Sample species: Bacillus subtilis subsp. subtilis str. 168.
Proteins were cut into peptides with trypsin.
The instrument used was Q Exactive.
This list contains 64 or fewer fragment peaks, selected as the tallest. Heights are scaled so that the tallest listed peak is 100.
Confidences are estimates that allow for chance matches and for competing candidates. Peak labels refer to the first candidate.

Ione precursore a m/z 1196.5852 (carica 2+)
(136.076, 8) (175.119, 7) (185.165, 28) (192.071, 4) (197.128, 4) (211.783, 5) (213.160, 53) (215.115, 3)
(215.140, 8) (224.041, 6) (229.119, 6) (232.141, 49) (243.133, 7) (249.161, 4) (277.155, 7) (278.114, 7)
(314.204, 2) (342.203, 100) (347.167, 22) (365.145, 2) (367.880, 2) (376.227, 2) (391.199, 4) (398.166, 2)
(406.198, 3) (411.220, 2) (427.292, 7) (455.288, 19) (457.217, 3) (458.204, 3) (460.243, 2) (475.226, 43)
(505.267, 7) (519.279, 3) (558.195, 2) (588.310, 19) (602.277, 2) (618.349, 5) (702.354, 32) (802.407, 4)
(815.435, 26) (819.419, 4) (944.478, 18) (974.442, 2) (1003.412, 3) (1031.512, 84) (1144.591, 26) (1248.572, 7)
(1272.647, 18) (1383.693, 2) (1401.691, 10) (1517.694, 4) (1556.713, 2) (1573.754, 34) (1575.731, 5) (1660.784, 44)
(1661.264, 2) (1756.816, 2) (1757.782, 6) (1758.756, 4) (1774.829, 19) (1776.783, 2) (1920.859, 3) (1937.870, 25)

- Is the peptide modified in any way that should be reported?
  No.

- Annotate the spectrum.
  imm Y at 136.076, y1 at 175.119, a2 at 185.165, b2 at 213.160, y2-NH3 at 215.115, int. EI-CO at 215.140, int. VE at 229.119, y2 at 232.141, int. EI at 243.133, int. IY-CO at 249.161, int. IY at 277.155, int. YN at 278.114, a3 at 314.204, b3 at 342.203, y3 at 347.167, int. YNS at 365.145, int. IYN at 391.199, int. EIY at 406.198, a4 at 427.292, b4 at 455.288, y4-H2O at 457.217, y4-NH3 at 458.204, y4 at 475.226, int. VEIY at 505.267, y5 at 588.310, b5 at 618.349, y6 at 702.354, b7-NH3 at 802.407, y7 at 815.435, b7 at 819.419, y8 at 944.478, b9-NH3 at 974.442, y9 at 1031.512, y10 at 1144.591, b11 at 1248.572, y11 at 1272.647, y12-H2O at 1383.693, y12 at 1401.691, y14-NH3 at 1556.713, y14 at 1573.754, y15 at 1660.784, y16-H2O at 1756.816, y16-NH3 at 1757.782, y16 at 1774.829, y17-NH3 at 1920.859, y17 at 1937.870

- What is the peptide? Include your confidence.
  #1 LVEIYNSGDEQISELNIQDGR (99%)

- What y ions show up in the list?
  y1, y2, y3, y4, y5, y6, y7, y8, y9, y10, y11, y12, y14, y15, y16 and y17.